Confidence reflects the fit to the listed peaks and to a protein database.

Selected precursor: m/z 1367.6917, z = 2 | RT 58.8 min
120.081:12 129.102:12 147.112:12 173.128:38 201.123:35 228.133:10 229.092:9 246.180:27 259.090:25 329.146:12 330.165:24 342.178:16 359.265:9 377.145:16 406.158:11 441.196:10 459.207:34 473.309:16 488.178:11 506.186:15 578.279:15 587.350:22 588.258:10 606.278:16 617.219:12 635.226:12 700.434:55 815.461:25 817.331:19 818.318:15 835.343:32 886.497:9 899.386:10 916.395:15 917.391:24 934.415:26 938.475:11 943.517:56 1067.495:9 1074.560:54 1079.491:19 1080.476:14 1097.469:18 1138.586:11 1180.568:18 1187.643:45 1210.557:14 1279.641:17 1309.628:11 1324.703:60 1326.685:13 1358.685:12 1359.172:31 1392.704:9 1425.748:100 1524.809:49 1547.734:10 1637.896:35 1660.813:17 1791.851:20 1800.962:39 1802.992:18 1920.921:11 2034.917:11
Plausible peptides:
  SLEEFNDVYLVTHLMGADLNNIVK, high
Modified residues: none
Chemical formula: C122H192N30O39S
Explained intensity: 85%
Bond coverage: 21 of 23
Protein: Mitogen-activated protein kinase 14 (MAPK14, Q16539)
Species: Homo sapiens
Neutral mass: 2733.369 Da
Residues whose order the peaks leave open: S1-L2, N6-D7
Matched peaks:
m/z 147.112: y_1
m/z 246.180: y_2
m/z 359.265: y_3
m/z 473.309: y_4
m/z 587.350: y_5
m/z 700.434: y_6
m/z 815.461: y_7
m/z 886.497: y_8
m/z 943.517: y_9
m/z 1074.560: y_10
m/z 1187.643: y_11
m/z 1324.703: y_12
m/z 1425.748: y_13
m/z 1524.809: y_14
m/z 1637.896: y_15
m/z 1800.962: y_16
m/z 1138.586: y_20^2+
m/z 201.123: b_2
m/z 330.165: b_3
m/z 459.207: b_4
m/z 606.278: b_5
m/z 835.343: b_7
m/z 934.415: b_8
m/z 1097.469: b_9
m/z 1210.557: b_10
m/z 1309.628: b_11
m/z 1547.734: b_13
m/z 1660.813: b_14
m/z 1791.851: b_15
m/z 129.102: y_1-H2O
m/z 441.196: b_4-H2O
m/z 817.331: b_7-H2O
m/z 818.318: b_7-NH3
m/z 916.395: b_8-H2O
m/z 917.391: b_8-NH3
m/z 173.128: a_2
m/z 578.279: a_5
m/z 1358.685: prec-H2O^2+
m/z 1359.172: prec-NH3^2+
m/z 228.133: int(LN)
m/z 229.092: int(NN)
m/z 259.090: int(EE)
m/z 329.146: int(NDV)
m/z 342.178: int(LNN)
m/z 377.145: int(FND)
m/z 406.158: int(EEF)
m/z 506.186: int(EFND)
m/z 120.081: F immonium

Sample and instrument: Sample from Homo sapiens. Peptides were generated by digestion with trypsin. Ion dissociation was performed by HCD.